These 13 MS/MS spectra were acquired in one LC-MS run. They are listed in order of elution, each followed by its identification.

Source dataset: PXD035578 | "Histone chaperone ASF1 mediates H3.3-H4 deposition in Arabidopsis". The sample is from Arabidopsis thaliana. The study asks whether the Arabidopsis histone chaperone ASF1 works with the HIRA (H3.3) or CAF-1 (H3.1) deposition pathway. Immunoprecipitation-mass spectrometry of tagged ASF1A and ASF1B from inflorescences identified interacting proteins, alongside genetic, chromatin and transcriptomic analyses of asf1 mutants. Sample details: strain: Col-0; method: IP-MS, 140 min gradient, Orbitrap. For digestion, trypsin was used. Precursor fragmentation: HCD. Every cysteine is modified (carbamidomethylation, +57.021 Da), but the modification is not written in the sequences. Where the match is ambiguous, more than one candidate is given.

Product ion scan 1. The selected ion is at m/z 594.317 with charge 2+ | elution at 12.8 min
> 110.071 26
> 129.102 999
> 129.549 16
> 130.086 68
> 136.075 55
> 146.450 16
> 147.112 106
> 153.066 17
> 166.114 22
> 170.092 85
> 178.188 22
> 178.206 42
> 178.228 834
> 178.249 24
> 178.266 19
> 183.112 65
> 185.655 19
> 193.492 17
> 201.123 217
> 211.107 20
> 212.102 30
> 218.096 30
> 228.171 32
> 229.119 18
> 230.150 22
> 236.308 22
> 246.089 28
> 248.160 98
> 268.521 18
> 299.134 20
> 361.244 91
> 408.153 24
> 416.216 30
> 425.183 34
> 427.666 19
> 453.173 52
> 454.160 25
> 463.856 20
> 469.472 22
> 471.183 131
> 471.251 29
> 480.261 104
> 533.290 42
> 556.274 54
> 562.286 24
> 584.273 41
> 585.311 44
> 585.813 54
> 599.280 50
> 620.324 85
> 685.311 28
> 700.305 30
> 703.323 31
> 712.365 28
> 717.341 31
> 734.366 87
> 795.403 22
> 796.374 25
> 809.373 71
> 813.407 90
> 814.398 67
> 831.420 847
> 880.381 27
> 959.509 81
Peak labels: 129.102: y1-H2O; 130.086: y1-NH3; 147.112: y1; 201.123: a2; 211.107: b2-H2O; 212.102: int(PN); 228.171: int(VK); 229.119: b2; 230.150: y2-H2O; 248.160: y2; 299.134: int(PNS); 361.244: y3; 416.216: y8 2+; 471.183: int(PNSGD); 471.251: y9-H2O 2+; 480.261: y9 2+; 533.290: y5; 585.311: precursor-H2O 2+; 585.813: precursor-NH3 2+; 620.324: y6; 712.365: b7; 717.341: y7-NH3; 734.366: y7; 809.373: b8-H2O; 813.407: y8-H2O; 814.398: y8-NH3; 831.420: y8; 959.509: y9
Peptide: EVKPNSGDLTK
Estimated probability: 0.99
Could also be: nothing close

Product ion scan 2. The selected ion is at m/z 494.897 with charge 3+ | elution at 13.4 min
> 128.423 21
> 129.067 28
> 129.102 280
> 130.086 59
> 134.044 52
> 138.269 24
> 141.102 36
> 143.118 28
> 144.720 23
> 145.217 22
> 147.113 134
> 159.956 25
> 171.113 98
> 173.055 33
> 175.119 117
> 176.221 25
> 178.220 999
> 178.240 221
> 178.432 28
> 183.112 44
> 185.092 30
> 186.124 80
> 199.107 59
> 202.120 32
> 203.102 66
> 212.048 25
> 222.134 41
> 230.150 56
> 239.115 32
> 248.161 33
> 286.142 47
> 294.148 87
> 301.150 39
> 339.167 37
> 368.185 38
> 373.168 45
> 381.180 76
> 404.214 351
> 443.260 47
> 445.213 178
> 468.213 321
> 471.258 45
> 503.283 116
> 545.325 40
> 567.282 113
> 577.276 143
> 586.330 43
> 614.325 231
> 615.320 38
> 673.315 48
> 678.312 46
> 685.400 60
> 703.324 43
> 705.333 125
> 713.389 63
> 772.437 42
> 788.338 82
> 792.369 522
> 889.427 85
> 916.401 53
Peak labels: 129.102: y1-H2O; 130.086: y1-NH3; 147.113: y1; 186.124: b2; 230.150: y2-CH4SO; 294.148: y2; 301.150: b3; 339.167: y6-H2O 2+; 381.180: y3; 404.214: y4-CH4SO; 443.260: a5; 468.213: y4; 471.258: b5; 503.283: y5-CH4SO; 567.282: y5; 673.315: b7; 678.312: y6-NH3; 788.338: b8; 916.401: b9
Peptide: GKDGLSDDQVSSM[Oxidation]K
Estimated probability: 0.99
Could also be: nothing close
Likely also present: TPSQCLER, charge 2, m/z 495.74; its peaks: 175.119: y1; 199.107: b2; 286.142: b3; 577.276: y4; 705.333: y5; 792.369: y6

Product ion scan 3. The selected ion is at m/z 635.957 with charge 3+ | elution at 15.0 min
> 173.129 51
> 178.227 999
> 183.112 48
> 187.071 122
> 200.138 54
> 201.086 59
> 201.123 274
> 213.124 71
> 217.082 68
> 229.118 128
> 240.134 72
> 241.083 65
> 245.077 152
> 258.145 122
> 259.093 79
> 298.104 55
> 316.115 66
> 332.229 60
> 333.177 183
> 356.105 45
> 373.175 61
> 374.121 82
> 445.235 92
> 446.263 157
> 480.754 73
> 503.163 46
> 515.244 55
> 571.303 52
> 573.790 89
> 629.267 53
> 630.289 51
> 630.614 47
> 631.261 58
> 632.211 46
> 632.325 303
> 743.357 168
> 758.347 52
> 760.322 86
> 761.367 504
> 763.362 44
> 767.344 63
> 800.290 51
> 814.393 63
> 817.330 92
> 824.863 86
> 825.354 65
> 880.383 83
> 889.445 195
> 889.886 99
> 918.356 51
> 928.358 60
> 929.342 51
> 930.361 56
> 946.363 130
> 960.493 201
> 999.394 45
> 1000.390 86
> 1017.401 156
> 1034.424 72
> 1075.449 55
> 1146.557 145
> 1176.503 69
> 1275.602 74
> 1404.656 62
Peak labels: 187.071: int(EG); 200.138: int(AK); 201.086: int(EA); 217.082: int(ED-CO); 240.134: b2-H2O; 241.083: int(EE-H2O); 245.077: int(ED); 258.145: b2; 259.093: int(EE); 298.104: int(EEG-H2O); 316.115: int(EEG); 333.177: y3; 373.175: b3; 374.121: int(EDE); 445.235: y8 2+; 446.263: y4; 480.754: y9 2+; 503.163: int(EDEE); 573.790: y11 2+; 629.267: b11-NH3 2+; 630.289: precursor-NH3 3+; 631.261: b5; 632.325: y6; 743.357: y7-H2O; 758.347: y14-H2O 2+; 761.367: y7; 767.344: y14 2+; 800.290: b7-NH3; 817.330: b7; 824.863: y15 2+; 880.383: b16 2+; 928.358: b8-H2O; 929.342: b8-NH3; 946.363: b8; 960.493: y9; 999.394: b9-H2O; 1000.390: b9-NH3; 1017.401: b9; 1146.557: y11; 1275.602: y12; 1404.656: y13
Peptide: KEDEEEGEAKEGELGEK
Estimated probability: 0.99
Could also be: nothing close

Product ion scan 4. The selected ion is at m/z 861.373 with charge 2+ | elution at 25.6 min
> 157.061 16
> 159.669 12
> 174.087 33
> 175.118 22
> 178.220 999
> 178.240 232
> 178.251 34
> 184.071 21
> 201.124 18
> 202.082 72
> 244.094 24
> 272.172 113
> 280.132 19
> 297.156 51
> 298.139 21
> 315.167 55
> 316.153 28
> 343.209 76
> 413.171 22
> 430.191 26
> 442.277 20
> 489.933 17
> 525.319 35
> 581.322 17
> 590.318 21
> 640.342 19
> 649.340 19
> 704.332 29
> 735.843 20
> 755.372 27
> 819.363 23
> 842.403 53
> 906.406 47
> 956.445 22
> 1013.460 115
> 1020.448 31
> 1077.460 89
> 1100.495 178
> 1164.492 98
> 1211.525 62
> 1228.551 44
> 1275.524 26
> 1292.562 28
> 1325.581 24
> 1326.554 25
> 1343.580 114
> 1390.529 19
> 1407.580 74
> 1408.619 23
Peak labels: 174.087: a2; 175.118: y1; 184.071: b2-H2O; 202.082: b2; 272.172: y2; 297.156: b3-H2O; 298.139: b3-NH3; 315.167: b3; 343.209: y3; 413.171: b4-NH3; 430.191: b4; 442.277: y4; 640.342: y6-CH4SO; 704.332: y6; 755.372: y7-CH4SO; 819.363: y7; 842.403: y8-CH4SO; 906.406: y8; 956.445: y9-CH4SO; 1013.460: y10-CH4SO; 1020.448: y9; 1077.460: y10; 1100.495: y11-CH4SO; 1164.492: y11; 1228.551: y12-CH4SO; 1275.524: y12-NH3; 1292.562: y12; 1343.580: y13-CH4SO; 1407.580: y13
Peptide: NSLDQSGNSDDM[Oxidation]VAPR
Estimated probability: 0.99
Could also be: nothing close

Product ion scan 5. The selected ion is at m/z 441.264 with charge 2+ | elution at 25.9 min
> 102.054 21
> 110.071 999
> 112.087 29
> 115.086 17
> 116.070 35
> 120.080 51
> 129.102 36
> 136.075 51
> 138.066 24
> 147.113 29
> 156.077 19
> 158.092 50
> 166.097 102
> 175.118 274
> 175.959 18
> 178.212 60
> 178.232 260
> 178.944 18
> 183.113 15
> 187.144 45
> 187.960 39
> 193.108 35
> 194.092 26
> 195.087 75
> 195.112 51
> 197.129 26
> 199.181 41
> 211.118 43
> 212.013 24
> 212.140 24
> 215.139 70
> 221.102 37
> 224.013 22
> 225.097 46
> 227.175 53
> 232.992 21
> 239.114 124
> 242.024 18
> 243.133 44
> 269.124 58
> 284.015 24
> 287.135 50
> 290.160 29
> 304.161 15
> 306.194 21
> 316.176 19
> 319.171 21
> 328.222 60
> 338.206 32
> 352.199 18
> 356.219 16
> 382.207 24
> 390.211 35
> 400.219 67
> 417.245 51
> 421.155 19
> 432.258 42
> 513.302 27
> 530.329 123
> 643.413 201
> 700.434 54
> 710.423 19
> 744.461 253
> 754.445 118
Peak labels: 102.054: E immonium; 110.071: H immonium; 112.087: R-NH3 immonium; 158.092: y1-NH3; 175.118: y1; 187.144: int(TI-CO); 197.129: int(TI-H2O); 199.181: int(IL-CO); 211.118: a2; 215.139: int(TI); 221.102: b2-H2O; 227.175: int(IL); 239.114: b2; 243.133: int(LE); 287.135: y2-NH3; 304.161: y2; 328.222: int(TIL); 338.206: int(LLE-H2O); 352.199: b3; 356.219: int(LLE); 400.219: y3-NH3; 417.245: y3; 432.258: precursor-H2O 2+; 513.302: y4-NH3; 530.329: y4; 643.413: y5; 744.461: y6
Peptide: HTILLER
Estimated probability: 0.99
Could also be: nothing close

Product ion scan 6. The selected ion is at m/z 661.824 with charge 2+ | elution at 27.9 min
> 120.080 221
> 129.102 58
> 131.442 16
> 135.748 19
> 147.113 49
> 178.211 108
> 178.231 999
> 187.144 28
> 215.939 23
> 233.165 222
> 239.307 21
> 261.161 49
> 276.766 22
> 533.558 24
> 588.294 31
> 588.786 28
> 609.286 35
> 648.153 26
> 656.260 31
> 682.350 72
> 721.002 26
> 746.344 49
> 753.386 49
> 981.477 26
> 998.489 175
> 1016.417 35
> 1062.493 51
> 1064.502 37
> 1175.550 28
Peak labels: 120.080: F immonium; 129.102: y1-H2O; 147.113: y1; 233.165: a2; 261.161: b2; 588.294: y11 2+; 609.286: y5; 682.350: y6-CH4SO; 746.344: y6; 753.386: y7-CH4SO; 998.489: y10-CH4SO; 1062.493: y10; 1175.550: y11
Peptide: FLGSTAHDSM[Oxidation]LK
Estimated probability: 0.90
Could also be: nothing close

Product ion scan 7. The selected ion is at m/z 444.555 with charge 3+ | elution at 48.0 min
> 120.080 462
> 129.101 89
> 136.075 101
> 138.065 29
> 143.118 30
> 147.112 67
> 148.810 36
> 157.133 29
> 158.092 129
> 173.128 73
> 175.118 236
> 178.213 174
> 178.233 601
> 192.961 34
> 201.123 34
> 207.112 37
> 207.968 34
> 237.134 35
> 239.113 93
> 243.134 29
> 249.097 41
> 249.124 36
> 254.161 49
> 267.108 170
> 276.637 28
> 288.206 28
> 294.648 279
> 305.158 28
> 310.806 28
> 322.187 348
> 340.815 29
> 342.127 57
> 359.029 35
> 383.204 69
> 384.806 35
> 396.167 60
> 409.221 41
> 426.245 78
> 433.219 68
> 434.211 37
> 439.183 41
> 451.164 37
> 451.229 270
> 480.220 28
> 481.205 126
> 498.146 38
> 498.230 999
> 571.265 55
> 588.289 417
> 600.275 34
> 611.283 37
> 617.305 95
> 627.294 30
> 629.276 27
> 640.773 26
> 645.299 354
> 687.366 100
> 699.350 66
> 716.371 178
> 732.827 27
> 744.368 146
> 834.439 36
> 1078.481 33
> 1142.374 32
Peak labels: 120.080: F immonium; 158.092: y1-NH3; 175.118: y1; 237.134: b2-NH3; 239.113: int(HE-CO); 249.097: int(HE-H2O); 254.161: b2; 267.108: int(HE); 294.648: y4 2+; 305.158: y2-NH3; 322.187: y2; 342.127: int(PED); 383.204: b3; 433.219: y3-H2O; 451.229: y3; 480.220: b4-H2O; 481.205: b4-NH3; 498.230: b4; 571.265: y4-NH3; 588.289: y4; 617.305: a5; 627.294: b5-H2O; 645.299: b5; 716.371: a6; 744.368: b6
Peptide: RPEDFVHEFR
Estimated probability: 0.99
Could also be: nothing close

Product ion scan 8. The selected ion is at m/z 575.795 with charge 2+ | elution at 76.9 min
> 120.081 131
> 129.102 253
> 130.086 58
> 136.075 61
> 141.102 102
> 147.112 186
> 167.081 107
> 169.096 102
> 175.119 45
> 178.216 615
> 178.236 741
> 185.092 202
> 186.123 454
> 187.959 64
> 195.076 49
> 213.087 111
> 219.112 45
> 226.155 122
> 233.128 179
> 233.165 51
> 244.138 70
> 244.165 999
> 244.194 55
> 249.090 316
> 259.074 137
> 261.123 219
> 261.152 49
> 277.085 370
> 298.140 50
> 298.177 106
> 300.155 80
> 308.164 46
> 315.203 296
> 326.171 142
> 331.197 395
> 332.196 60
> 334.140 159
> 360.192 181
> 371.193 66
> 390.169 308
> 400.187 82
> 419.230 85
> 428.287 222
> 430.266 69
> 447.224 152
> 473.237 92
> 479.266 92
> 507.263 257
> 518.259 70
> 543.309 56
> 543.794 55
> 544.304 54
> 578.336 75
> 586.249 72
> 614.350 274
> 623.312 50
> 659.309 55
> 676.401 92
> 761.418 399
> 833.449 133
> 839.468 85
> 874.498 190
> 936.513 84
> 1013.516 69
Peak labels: 120.081: F immonium; 129.102: y1-H2O; 130.086: y1-NH3; 147.112: y1; 213.087: b2-CH4SO; 226.155: y2-H2O; 244.165: y2; 249.090: a2; 259.074: b2-H2O; 277.085: b2; 298.177: y3-NH3; 300.155: int(ADI); 315.203: y3; 326.171: b3-CH4SO; 332.196: int(LFA); 334.140: int(FAD); 371.193: int(ADIA); 390.169: b3; 428.287: y4; 447.224: int(LFAD); 473.237: b4-CH4SO; 543.309: y5; 543.794: precursor-CH4SO 2+; 614.350: y6; 761.418: y7; 874.498: y8
Peptide: M[Oxidation]ELFADIAPK
Estimated probability: 0.99
Could also be: nothing close

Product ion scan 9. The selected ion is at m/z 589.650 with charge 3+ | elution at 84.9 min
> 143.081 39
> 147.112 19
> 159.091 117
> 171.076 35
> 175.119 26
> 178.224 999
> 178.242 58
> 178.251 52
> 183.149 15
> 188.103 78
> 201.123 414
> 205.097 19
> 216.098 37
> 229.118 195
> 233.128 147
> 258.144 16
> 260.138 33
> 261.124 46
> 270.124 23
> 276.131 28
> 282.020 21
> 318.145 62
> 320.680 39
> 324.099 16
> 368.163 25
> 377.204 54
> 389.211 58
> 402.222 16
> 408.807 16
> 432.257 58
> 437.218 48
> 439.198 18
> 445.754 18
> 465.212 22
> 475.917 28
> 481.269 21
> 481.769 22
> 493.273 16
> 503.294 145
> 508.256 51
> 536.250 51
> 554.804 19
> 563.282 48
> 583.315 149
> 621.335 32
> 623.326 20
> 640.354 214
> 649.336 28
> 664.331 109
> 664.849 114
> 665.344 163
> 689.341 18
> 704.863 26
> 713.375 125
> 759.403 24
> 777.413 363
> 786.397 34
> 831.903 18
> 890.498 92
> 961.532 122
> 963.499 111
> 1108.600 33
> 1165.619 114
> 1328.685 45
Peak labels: 175.119: y1; 201.123: a2; 205.097: int(GF); 229.118: b2; 233.128: int(PY-CO); 258.144: int(GLS); 261.124: int(PY); 318.145: int(PYG); 320.680: y6 2+; 368.163: int(YGF); 389.211: y7 2+; 432.257: y4; 439.198: int(YGFA); 445.754: y8 2+; 465.212: int(PYGF); 475.917: y13 3+; 481.269: y9 2+; 481.769: y9 2+ 13C; 503.294: y5; 536.250: int(PYGFA); 554.804: y10 2+; 583.315: y11 2+; 623.326: y6-NH3; 640.354: y6; 649.336: int(PYGFAI); 664.849: y12 2+; 665.344: y12 2+ 13C; 704.863: y13-NH3 2+; 713.375: y13 2+; 759.403: y7-H2O; 777.413: y7; 890.498: y8; 961.532: y9; 1108.600: y10; 1165.619: y11; 1328.685: y12
Peptide: DILPYGFAIHHAGLSR
Estimated probability: 0.99
Could also be: nothing close
Likely also present: NTWLTWTEK, charge 2, m/z 589.80; its peaks: 147.112: y1; 216.098: b2; 377.204: y3; 563.282: y4; 664.331: y5; 963.499: y7

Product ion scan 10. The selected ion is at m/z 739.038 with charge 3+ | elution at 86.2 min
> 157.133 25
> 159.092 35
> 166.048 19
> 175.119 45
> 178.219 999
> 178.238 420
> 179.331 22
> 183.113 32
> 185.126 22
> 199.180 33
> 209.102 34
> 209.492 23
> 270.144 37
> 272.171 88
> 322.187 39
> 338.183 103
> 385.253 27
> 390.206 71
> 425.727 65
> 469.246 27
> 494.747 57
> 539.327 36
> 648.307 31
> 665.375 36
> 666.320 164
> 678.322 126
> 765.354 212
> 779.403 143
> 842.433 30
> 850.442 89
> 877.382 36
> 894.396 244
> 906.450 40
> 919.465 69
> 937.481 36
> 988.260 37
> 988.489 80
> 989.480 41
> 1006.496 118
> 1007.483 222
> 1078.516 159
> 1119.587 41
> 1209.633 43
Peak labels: 175.119: y1; 209.102: b2; 322.187: b3; 338.183: y2; 390.206: b7 2+; 425.727: b8 2+; 469.246: b9 2+; 648.307: b6-H2O; 666.320: b6; 678.322: y5; 765.354: y6; 779.403: b7; 850.442: b8; 894.396: y7; 919.465: b9-H2O; 937.481: b9; 1006.496: b10-H2O; 1007.483: y8; 1078.516: y9; 1119.587: b11-H2O
Peptide: AHLESQLASSLALESPNEYR
Estimated probability: 0.99
Could also be: nothing close

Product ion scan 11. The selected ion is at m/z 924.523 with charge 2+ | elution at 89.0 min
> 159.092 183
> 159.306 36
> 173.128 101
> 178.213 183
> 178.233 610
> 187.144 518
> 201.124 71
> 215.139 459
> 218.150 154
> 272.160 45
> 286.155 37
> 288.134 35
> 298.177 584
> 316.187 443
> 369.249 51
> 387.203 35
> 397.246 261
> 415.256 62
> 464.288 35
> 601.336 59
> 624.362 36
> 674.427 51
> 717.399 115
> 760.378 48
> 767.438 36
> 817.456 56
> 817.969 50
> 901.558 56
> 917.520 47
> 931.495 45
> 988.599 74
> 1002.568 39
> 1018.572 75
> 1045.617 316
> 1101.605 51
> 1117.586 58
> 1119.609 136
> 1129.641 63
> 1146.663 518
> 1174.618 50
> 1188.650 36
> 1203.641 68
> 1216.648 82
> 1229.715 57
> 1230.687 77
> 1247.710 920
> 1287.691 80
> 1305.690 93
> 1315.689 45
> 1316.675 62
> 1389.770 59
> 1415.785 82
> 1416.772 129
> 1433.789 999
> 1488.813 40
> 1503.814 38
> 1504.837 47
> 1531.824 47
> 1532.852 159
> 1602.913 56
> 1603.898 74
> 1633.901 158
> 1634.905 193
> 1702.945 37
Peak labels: 159.092: W immonium; 187.144: a2; 201.124: y2-NH3; 215.139: b2; 218.150: y2; 286.155: int(VW); 288.134: int(WT); 298.177: b3-H2O; 316.187: b3; 387.203: int(TVW); 397.246: b4-H2O; 415.256: b4; 464.288: y4; 601.336: b5; 624.362: y12 2+; 674.427: y6; 717.399: y13 2+; 817.456: y15 2+; 901.558: y8; 988.599: y9; 1045.617: y10; 1129.641: y11-NH3; 1146.663: y11; 1174.618: b11; 1229.715: y12-H2O; 1230.687: y12-NH3; 1247.710: y12; 1415.785: y13-H2O; 1416.772: y13-NH3; 1433.789: y13; 1531.824: b14; 1532.852: y14; 1633.901: y15; 1634.905: y15 13C
Peptide: TITVWTTGSARPLFVAK
Estimated probability: 0.99
Could also be: nothing close

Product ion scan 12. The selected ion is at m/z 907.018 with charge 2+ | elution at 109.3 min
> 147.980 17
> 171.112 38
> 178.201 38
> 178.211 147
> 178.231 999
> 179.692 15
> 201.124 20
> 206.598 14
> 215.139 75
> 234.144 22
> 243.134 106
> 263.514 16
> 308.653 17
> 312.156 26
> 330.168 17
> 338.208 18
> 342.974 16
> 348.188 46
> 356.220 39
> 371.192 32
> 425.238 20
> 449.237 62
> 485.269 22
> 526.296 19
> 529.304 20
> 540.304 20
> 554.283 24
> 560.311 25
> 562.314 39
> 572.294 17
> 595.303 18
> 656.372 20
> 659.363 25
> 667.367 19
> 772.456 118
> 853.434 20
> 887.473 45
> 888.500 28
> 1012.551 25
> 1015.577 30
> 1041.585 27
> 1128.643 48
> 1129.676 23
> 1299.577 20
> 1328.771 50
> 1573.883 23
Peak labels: 215.139: a2; 234.144: y2; 243.134: b2; 312.156: int(LES-H2O); 330.168: int(LES); 338.208: b3-H2O; 348.188: y3; 356.220: b3; 449.237: y4; 485.269: b4; 554.283: b5-H2O; 562.314: y5; 572.294: b5; 656.372: y12-NH3 2+; 667.367: b6-H2O; 772.456: y7; 887.473: y8; 1015.577: y9; 1041.585: b9; 1128.643: y10; 1328.771: y12
Peptide: ELLESILKDPIITNSK
Estimated probability: 0.99
Could also be: nothing close

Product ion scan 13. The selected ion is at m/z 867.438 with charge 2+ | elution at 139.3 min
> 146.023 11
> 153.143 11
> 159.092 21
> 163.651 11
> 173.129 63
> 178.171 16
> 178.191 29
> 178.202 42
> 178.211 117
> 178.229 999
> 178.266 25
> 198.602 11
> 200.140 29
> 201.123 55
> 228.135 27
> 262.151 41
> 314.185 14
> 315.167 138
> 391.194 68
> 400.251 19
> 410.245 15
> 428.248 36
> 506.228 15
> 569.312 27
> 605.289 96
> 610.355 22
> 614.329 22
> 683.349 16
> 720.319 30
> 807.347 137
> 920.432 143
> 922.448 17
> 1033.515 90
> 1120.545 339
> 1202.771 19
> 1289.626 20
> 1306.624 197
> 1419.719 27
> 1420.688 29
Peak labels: 159.092: W immonium; 173.129: a2; 200.140: int(LN-CO); 201.123: b2; 228.135: int(LN); 262.151: y2; 315.167: b3; 391.194: y3; 410.245: b4-H2O; 428.248: b4; 605.289: y5; 614.329: b5; 683.349: b6-H2O; 720.319: y6; 807.347: y7; 920.432: y8; 1033.515: y9; 1120.545: y10; 1306.624: y11; 1419.719: y12
Peptide: SLNLWSLISDVDESR
Estimated probability: 0.99
Could also be: nothing close